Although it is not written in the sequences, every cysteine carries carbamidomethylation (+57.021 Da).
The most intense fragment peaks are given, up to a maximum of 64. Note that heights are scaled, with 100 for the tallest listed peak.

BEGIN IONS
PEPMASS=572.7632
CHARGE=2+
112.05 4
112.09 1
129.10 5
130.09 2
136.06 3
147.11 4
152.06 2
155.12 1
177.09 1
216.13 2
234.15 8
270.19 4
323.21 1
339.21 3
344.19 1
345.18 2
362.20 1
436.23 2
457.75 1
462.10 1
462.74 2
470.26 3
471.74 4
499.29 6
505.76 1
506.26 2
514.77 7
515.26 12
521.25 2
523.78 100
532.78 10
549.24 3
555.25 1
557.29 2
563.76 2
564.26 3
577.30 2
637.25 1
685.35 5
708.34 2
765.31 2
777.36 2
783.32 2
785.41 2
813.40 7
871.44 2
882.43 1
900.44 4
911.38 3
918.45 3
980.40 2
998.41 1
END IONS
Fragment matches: 112.09 R-NH3 immonium, 129.10 y1-H2O, 130.09 y1-NH3, 147.11 y1, 216.13 y2-H2O, 234.15 y2, 270.19 b2, 339.21 b3-H3PO4, 344.19 y3-H2O, 345.18 y3-NH3, 362.20 y3, 470.26 b4-H3PO4, 523.78 precursor-H3PO4²⁺, 557.29 b5-H3PO4, 563.76 precursor-H2O²⁺, 564.26 precursor-NH3²⁺, 577.30 y5, 637.25 b5-H2O, 685.35 b6-H3PO4, 708.34 y6, 765.31 b6-H2O, 777.36 y7-H3PO4, 783.32 b6, 813.40 b7-H3PO4, 900.44 b8-H3PO4, 911.38 b7, 980.40 b8-H2O, 998.41 b8
Matches:
* RLS[+79.9663]MSQQSK, 99%
Elemental formula: C42H78N15O18PS; Calculated monoisotopic mass: 1143.5108 Da; Precursor error: +0.9 ppm; Intensity explained: 70%; Observed mass: 1143.512 Da; Residues the ladder does not order: R1-L2, S5-Q6

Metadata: Organisms in this study: Saccharomyces cerevisiae and Homo sapiens. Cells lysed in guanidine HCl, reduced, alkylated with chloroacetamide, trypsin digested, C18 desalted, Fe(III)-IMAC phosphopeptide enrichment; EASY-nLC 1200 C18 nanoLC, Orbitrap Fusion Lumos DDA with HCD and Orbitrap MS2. Tandem mass spectra were obtained on Orbitrap Fusion Lumos.